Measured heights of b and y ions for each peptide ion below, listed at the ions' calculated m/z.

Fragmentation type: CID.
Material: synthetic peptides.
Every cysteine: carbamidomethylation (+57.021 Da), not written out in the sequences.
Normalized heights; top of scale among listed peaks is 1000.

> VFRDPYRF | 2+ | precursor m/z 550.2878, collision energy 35
(518.272,1000) "b4", (582.303,860) "y4", (467.748,190) "b7++", (934.489,40) "b7", (403.245,30) "b3", (697.330,30) "y5", (778.388,30) "b6", (166.086,20) "y1", (500.754,20) "y7++", (247.144,10) "b2"
(322.187,10) "y2", (427.219,10) "y6++"

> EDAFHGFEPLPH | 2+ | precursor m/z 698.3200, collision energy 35
(1143.510,1000) "b10", (933.374,780) "b8", (796.399,560) "y7", (253.130,530) "y2", (576.285,450) "y10++", (463.182,370) "b4", (1240.563,320) "b11", (467.190,270) "b8++", (600.241,240) "b5", (592.309,210) "y5"
(804.331,210) "b7", (540.767,150) "y9++", (657.263,150) "b6", (572.259,130) "b10++", (633.799,130) "y11++", (620.785,120) "b11++", (739.377,70) "y6", (515.717,60) "b9++", (316.114,40) "b3", (1080.526,40) "y9"
(366.214,30) "y3", (1030.427,20) "b9", (1151.563,20) "y10", (245.077,10) "b2"

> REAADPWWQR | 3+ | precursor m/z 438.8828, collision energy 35
(489.257,1000) "y3", (413.696,730) "b7++", (386.698,620) "y5++", (543.252,580) "b5", (640.305,220) "b6", (303.178,200) "y2", (245.132,180) "y3++", (506.735,150) "b8++", (826.384,120) "b7", (570.765,90) "b9++"
(675.336,80) "y4", (320.656,70) "b6++", (428.225,60) "b4", (338.172,40) "y4++", (772.389,40) "y5", (175.119,30) "y1", (272.130,30) "b5++", (357.188,30) "b3", (286.151,20) "b2"

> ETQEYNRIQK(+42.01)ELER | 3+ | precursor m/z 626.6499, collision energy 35
(695.875,1000) "y10++", (614.344,880) "y9++", (760.397,560) "y11++", (844.452,300) "y6", (557.322,280) "y8++", (716.394,280) "y5", (824.426,240) "y12++", (546.288,220) "y4", (417.246,90) "y3", (422.730,80) "y6++"
(957.536,80) "y7", (304.162,70) "y2", (359.156,70) "b3", (479.272,70) "y7++", (517.749,30) "b8++", (581.778,30) "b9++", (666.831,30) "b10++", (488.199,10) "b4", (651.262,10) "b5", (731.352,10) "b11++"
(787.894,10) "b12++", (852.415,10) "b13++"

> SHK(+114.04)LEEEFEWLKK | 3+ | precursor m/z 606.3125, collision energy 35
(796.920,1000) "y11++", (574.371,290) "y4", (425.745,250) "y6++", (703.414,240) "y5", (850.482,220) "y6", (225.098,170) "b2", (675.851,170) "y10++", (715.323,170) "b10++", (771.865,160) "b11++", (554.787,130) "y8++"
(709.363,130) "b5", (838.405,120) "b6", (967.448,120) "b7", (388.292,110) "y3", (490.266,100) "y7++", (557.762,100) "b8++", (484.228,90) "b7++", (979.525,90) "y7", (835.912,80) "b12++", (467.236,70) "b3"
(580.320,70) "b4", (275.208,60) "y2", (622.283,60) "b9++", (1108.567,50) "y8", (419.706,30) "b6++", (865.449,30) "y12++", (194.650,20) "y3++", (355.185,20) "b5++", (619.309,20) "y9++", (1114.516,20) "b8"
(1237.610,20) "y9", (1243.559,20) "b9", (1542.722,20) "b11"

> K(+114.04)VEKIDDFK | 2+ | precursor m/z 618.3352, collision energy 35
(942.489,1000) "b7", (294.181,580) "y2", (827.462,190) "b6", (894.457,160) "y7", (1089.557,140) "b8", (409.208,100) "y3", (471.256,80) "b3", (765.414,70) "y6", (524.235,60) "y4", (712.435,60) "b5"
(342.214,50) "b2", (637.319,40) "y5", (599.351,30) "b4", (471.748,20) "b7++", (545.282,20) "b8++", (993.525,20) "y8"

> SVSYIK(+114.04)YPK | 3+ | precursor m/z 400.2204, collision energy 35
(506.777,1000) "y7++", (381.729,150) "y5++", (187.108,100) "b2", (407.229,60) "y3", (649.367,50) "y4", (244.166,40) "y2", (325.187,40) "y4++", (463.261,30) "y6++", (762.451,30) "y5", (478.248,10) "b7++"
(550.287,10) "b5", (556.311,10) "y8++"

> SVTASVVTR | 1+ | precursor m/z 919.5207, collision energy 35
(375.235,1000) "y3", (474.303,864) "y4", (632.373,818) "y6", (561.336,545) "y5", (446.225,500) "b5", (545.293,500) "b6", (733.420,455) "y7", (359.193,273) "b4", (644.361,273) "b7", (276.167,227) "y2"
(288.155,227) "b3", (745.409,182) "b8", (832.489,136) "y8"

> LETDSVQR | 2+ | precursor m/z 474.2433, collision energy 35
(705.353,1000) "y6", (243.134,430) "b2", (604.305,100) "y5", (344.182,90) "b3", (489.278,70) "y4", (303.178,60) "y2", (459.209,40) "b4", (834.395,40) "y7", (175.119,30) "y1", (353.180,30) "y6++"
(402.246,30) "y3", (773.368,30) "b7", (417.701,20) "y7++", (645.309,20) "b6"

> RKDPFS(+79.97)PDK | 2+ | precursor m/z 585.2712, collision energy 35
(400.230,1000) "b3", (770.312,330) "y6", (512.218,320) "b8++", (359.193,230) "y3", (507.221,160) "y8++", (811.350,140) "b6", (1023.430,140) "b8", (406.179,130) "b6++", (673.259,130) "y5", (285.203,120) "b2"
(644.352,110) "b5", (908.403,80) "b7", (385.660,70) "y6++", (497.283,70) "b4", (885.339,70) "y7", (454.705,60) "b7++", (526.191,50) "y4", (443.173,40) "y7++", (262.140,30) "y2", (1013.434,20) "y8"

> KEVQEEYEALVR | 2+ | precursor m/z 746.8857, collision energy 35
(1235.627,1000) "y10", (1008.500,890) "y8", (879.457,640) "y7", (1136.558,630) "y9", (1364.669,570) "y11", (458.309,410) "y4", (587.351,260) "y5", (750.414,220) "y6", (1035.463,220) "b8", (1318.652,160) "b11"
(357.213,140) "b3", (614.314,140) "b5", (1219.584,120) "b10", (258.145,100) "b2", (387.271,100) "y3", (1106.500,100) "b9", (274.187,70) "y2", (906.420,70) "b7", (485.272,60) "b4", (568.783,60) "y9++"
(440.232,40) "y7++", (682.838,40) "y11++", (518.235,20) "b8++", (618.317,20) "y10++", (553.754,10) "b9++"

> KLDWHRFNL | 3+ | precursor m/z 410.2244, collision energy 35
(436.730,1000) "y6++", (550.785,450) "y8++", (549.314,390) "y4", (340.679,340) "b5++", (357.213,340) "b3", (494.243,70) "y7++", (343.690,40) "y5++", (132.102,30) "y1", (393.213,30) "y3", (686.373,30) "y5"
(492.264,20) "b7++"

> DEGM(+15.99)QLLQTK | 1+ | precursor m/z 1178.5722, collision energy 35
(1063.545,1000) "y9", (934.503,550) "y8", (803.360,300) "b7", (489.303,290) "y4", (1032.467,270) "b9", (931.419,210) "b8", (690.276,180) "b6", (602.387,160) "y5", (730.446,150) "y6", (376.219,70) "y3"
(577.192,50) "b5", (449.134,40) "b4", (877.481,40) "y7"

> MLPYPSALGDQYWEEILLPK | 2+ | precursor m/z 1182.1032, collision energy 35
(1060.041,1000) "y18++", (930.475,260) "b9", (929.983,150) "y16++", (1490.753,110) "y12", (1858.958,100) "y16", (1603.837,50) "y13", (760.370,30) "b7", (873.454,30) "b8", (1027.582,30) "y8", (1116.583,30) "y19++"
(1318.704,30) "y10", (505.248,20) "b4", (881.457,20) "y15++", (1011.515,20) "y17++", (1045.502,20) "b10", (1173.561,20) "b11", (1433.731,20) "y11", (1674.874,20) "y14", (470.334,10) "y4", (802.422,10) "y13++"
(841.503,10) "y7", (1190.646,10) "y9", (1336.624,10) "b12"